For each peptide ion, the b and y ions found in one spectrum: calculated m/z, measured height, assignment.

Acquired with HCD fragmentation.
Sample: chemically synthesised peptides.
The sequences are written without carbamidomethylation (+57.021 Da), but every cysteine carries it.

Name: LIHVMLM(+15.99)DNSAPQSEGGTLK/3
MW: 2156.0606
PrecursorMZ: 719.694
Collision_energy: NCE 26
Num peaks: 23
147.113 2 y1
364.234 4 b3
458.740 81 y9^2+
463.303 3 b4
475.287 4 y5
485.248 3 b8^2+
494.259 7 y10^2+
542.270 8 b9^2+
585.786 18 b10^2+
594.343 5 b5
604.330 3 y6
621.305 3 b11^2+
691.362 13 y7
707.427 5 b6
819.421 6 y8
854.463 5 b7
916.473 100 y9
969.490 4 b8
987.511 8 y10
1074.543 3 y11
1083.533 3 b9
1170.565 4 b10
1241.602 12 b11

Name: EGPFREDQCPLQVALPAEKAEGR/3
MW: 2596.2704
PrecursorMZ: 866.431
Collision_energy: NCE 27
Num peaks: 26
232.140 5 y2
429.227 27 y8^2+
432.220 2 y4
485.769 8 y9^2+
521.288 5 y10^2+
560.230 8 b9^2+
570.822 5 y11^2+
608.756 5 b10^2+
634.852 5 y12^2+
665.298 10 b11^2+
729.328 35 b12^2+
739.920 5 y14^2+
760.395 2 y7
778.862 27 b13^2+
814.380 25 b14^2+
831.363 5 b7
857.448 100 y8
870.922 5 b15^2+
959.422 5 b8
970.532 18 y9
1041.569 25 y10
1119.452 15 b9
1140.637 15 y11
1268.696 8 y12
1329.589 8 b11
1740.837 5 b15

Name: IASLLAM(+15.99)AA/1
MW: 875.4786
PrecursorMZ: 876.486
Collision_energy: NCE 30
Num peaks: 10
185.128 14 b2
272.160 36 b3
308.127 37 y3
379.165 35 y4
385.245 100 b4
492.249 16 y5
498.329 24 b5
569.366 29 b6
716.401 14 b7
787.438 14 b8

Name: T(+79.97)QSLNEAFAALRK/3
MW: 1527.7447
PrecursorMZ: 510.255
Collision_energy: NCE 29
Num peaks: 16
147.113 11 y1
244.171 14 y4^2+
279.690 30 y5^2+
303.214 6 y2
353.224 24 y6^2+
388.742 11 y7^2+
416.298 24 y3
487.335 59 y4
510.285 55 y9^2+
558.372 100 y5
566.827 14 y10^2+
610.343 40 y11^2+
674.373 9 y12^2+
705.441 83 y6
776.478 26 y7
1019.563 8 y9

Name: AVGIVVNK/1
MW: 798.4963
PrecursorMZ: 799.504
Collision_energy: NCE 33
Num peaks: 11
147.113 10 y1
171.113 17 b2
228.134 42 b3
261.156 46 y2
341.218 100 b4
360.224 52 y3
440.287 63 b5
459.293 36 y4
539.355 9 b6
572.377 5 y5
629.398 21 y6

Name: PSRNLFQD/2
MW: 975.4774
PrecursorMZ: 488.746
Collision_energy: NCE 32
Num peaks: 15
134.045 13 y1
185.092 2 b2
228.122 2 b4^2+
262.103 15 y2
284.664 28 b5^2+
341.193 6 b3
358.198 10 b6^2+
409.172 2 y3
422.227 11 b7^2+
455.236 20 b4
568.320 67 b5
715.389 100 b6
792.400 4 y6
843.447 7 b7
879.432 21 y7

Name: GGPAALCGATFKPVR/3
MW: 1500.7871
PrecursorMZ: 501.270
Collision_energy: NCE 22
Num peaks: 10
212.103 21 b3
283.140 21 b4
354.177 28 b5
438.259 10 y8^2+
467.261 7 b6
518.274 41 y9^2+
574.816 90 y10^2+
610.334 100 y11^2+
645.853 34 y12^2+
694.379 10 y13^2+

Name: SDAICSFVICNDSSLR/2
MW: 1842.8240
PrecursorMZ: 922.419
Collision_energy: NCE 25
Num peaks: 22
175.119 9 y1
203.066 7 b2
274.103 66 b3
288.203 2 y2
375.235 4 y3
387.187 26 b4
462.267 10 y4
547.218 15 b5
577.294 5 y5
634.250 6 b6
691.337 20 y6
729.329 15 y12^2+
781.319 13 b7
785.871 6 y13^2+
851.368 90 y7
880.387 21 b8
964.452 100 y8
993.471 7 b9
1063.520 63 y9
1210.589 25 y10
1297.620 44 y11
1457.651 55 y12

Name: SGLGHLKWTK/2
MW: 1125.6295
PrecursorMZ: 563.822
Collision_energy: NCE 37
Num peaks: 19
145.061 10 b2
147.113 100 y1
248.160 62 y2
258.145 18 b3
315.166 7 b4
406.742 29 y6^2+
434.240 40 y3
435.253 34 y7^2+
452.225 55 b5
491.795 14 y8^2+
520.306 21 y9^2+
562.335 38 y4
565.309 61 b6
675.419 42 y5
693.404 23 b7
812.478 15 y6
869.499 33 y7
879.484 13 b8
980.531 13 b9

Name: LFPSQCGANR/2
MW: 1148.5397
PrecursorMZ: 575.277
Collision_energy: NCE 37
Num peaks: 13
175.119 13 y1
261.160 7 b2
289.129 2 y5^2+
289.162 3 y2
353.158 2 y6^2+
360.199 2 y3
417.220 19 y4
445.201 44 y8^2+
518.735 2 y9^2+
577.251 33 y5
705.310 28 y6
792.342 72 y7
889.394 100 y8

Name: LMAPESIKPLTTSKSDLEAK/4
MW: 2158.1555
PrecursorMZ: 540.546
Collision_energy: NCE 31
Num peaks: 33
147.113 13 y1
218.150 19 y2
245.132 19 b2
316.169 2 b3
347.193 2 y3
430.570 1 y12^3+
439.235 3 y8^2+
460.277 5 y4
489.759 3 y9^2+
539.973 2 y15^3+
540.810 23 b10^2+
542.264 1 b5
575.304 2 y5
582.988 3 y16^3+
596.825 1 y11^2+
615.339 100 y17^3+
639.018 64 y18^3+
645.351 12 y12^2+
662.336 10 y6
682.698 8 y19^3+
709.398 9 y13^2+
765.940 4 y14^2+
790.430 3 y7
809.457 16 y15^2+
850.450 2 b16^2+
873.978 12 y16^2+
877.463 5 y8
922.504 13 y17^2+
958.023 1 y18^2+
967.528 2 b9
978.510 3 y9
1079.558 2 y10
1289.695 6 y12

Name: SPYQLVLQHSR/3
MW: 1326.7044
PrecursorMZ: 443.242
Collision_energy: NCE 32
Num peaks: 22
175.119 18 y1
185.092 33 b2
200.109 14 y3^2+
262.151 34 y2
264.138 7 y4^2+
320.680 24 y5^2+
348.155 8 b3
370.214 13 y6^2+
399.210 86 y3
426.756 17 y7^2+
476.214 18 b4
490.785 9 y8^2+
527.268 78 y4
572.317 17 y9^2+
589.298 17 b5
620.844 2 y10^2+
640.353 100 y5
688.366 7 b6
739.421 55 y6
852.505 46 y7
980.564 6 y8
1143.627 1 y9

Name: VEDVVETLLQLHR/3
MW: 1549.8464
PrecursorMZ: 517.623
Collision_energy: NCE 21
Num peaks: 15
175.119 2 y1
229.118 28 b2
312.178 2 y2
333.706 1 y5^2+
344.145 6 b3
425.262 2 y3
440.772 2 y7^2+
443.214 3 b4
505.293 6 y8^2+
553.320 4 y4
554.827 17 y9^2+
604.362 8 y10^2+
661.875 100 y11^2+
666.405 3 y5
726.396 34 y12^2+